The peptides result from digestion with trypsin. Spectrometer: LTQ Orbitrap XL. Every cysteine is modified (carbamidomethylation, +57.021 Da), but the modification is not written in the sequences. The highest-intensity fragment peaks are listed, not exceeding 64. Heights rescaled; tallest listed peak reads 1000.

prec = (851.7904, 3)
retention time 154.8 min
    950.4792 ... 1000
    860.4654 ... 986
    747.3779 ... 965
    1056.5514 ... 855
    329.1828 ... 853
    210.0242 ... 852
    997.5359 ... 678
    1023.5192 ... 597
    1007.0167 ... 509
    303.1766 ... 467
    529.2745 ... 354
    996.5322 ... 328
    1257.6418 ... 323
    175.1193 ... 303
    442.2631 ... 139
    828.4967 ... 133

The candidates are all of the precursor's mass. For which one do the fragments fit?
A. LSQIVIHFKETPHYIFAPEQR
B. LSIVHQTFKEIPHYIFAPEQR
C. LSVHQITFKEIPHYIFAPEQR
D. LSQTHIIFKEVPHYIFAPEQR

Select A (LSQIVIHFKETPHYIFAPEQR). How many b and y ions match? 12 for A, 7 for B, 7 for C and 8 for D.

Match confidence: 0.99
Explained peaks: y1 = 175.12; y2 = 303.18; b3 = 329.18; b4 = 442.26; y4 = 529.27; y6 = 747.38; y7 = 860.47; y15(2+) = 950.48; y16(2+) = 1007.02; y8 = 1023.52; y17(2+) = 1056.55; y10 = 1257.64